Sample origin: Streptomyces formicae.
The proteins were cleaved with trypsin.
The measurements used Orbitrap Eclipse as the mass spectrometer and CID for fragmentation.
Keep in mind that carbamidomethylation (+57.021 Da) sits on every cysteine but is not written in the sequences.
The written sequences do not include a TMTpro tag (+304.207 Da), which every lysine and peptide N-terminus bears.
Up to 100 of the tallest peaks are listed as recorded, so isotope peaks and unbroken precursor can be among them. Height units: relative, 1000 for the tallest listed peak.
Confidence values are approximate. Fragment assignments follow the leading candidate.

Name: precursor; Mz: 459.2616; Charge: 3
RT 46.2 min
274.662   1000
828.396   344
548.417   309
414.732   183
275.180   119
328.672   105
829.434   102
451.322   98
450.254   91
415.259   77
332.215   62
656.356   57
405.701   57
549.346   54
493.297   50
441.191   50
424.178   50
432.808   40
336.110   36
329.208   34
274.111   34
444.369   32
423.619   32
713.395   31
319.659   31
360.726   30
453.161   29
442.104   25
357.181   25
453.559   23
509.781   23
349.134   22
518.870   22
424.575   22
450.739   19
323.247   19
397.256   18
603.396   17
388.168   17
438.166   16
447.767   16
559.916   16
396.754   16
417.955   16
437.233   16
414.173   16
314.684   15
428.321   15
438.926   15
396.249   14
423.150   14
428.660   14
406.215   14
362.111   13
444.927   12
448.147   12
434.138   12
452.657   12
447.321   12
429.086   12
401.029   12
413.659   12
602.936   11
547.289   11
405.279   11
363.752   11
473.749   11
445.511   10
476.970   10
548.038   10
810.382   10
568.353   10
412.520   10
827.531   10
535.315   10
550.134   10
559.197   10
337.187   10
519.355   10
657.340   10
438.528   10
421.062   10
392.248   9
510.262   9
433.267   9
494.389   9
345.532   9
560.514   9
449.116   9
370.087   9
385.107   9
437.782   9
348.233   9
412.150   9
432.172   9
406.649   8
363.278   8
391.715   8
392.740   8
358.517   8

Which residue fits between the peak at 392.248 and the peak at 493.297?
The two peaks differ by 101.049; this matches threonine (T), residue mass 101.048.

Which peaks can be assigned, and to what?
451.322: y1 +K
332.215: y3 2+ +DP
360.726: y4 2+ +G
392.248: b1 +S
493.297: b2 +T
656.356: b3 +Y
713.395: b4 +G
828.396: b5 +D
810.382: b5-H2O

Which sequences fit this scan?
1. STYGDPK, 0.99

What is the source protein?
Vitamin B12 ABC transporter, B12-binding component BtuF (KY5_3634, A0A291QAK3), residues 265 to 271.

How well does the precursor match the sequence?
The m/z should be 459.2620 in theory, so the error is -0.8 ppm.

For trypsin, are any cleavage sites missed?
Zero missed sites.